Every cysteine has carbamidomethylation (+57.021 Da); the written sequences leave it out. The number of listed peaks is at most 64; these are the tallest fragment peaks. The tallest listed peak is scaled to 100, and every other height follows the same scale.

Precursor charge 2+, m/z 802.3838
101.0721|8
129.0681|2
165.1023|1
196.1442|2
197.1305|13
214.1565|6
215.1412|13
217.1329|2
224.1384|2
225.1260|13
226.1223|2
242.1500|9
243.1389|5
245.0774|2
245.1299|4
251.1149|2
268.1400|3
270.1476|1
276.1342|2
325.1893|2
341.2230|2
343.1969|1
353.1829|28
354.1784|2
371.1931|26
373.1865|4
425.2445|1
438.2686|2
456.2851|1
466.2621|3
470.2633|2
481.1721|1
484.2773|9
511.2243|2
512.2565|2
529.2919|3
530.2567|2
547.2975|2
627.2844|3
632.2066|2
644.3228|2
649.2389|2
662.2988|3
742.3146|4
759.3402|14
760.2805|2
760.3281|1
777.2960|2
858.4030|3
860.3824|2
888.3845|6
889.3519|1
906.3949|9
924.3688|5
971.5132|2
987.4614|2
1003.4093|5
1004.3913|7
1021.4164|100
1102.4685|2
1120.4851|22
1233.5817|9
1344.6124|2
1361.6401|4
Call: EIQIVPFQRDDED
Chance of being right: 99%
Elemental formula: C69H106N18O26
Theoretical neutral mass: 1602.7526 Da
Mass error: +0.3 ppm
Explained intensity: 82%
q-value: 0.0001
Protein's organism: Oryctolagus cuniculus
Annotated peaks:
101.07: imm Q
197.13: int. VP
214.16: int. IQ-CO
215.14: a2
217.13: int. PF-CO
225.13: b2-H2O
242.15: int. IQ
245.08: y2-H2O
245.13: int. PF
276.13: int. FQ
343.20: a3
353.18: b3-H2O
371.19: b3
373.19: int. PFQ
438.27: int. QIVP
456.29: a4
466.26: b4-H2O
484.28: b4
511.22: y8++
529.29: int. PFQR
632.21: y5-NH3
649.24: y5
759.34: int. PFQRDD
760.28: y6-NH3
777.30: y6
924.37: y7
1003.41: y8-H2O
1004.39: y8-NH3
1021.42: y8
1102.47: y9-H2O
1120.49: y9
1233.58: y10
1344.61: y11-NH3
1361.64: y11

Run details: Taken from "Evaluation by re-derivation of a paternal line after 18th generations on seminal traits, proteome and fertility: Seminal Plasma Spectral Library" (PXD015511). Biological source: Oryctolagus cuniculus. Conditions of this sample: strain: paternal line R; material: seminal plasma; extract: 1D SDS-PAGE gel slices, in-gel trypsin digest. Enzyme: trypsin. Instrument for these spectra: TripleTOF 5600.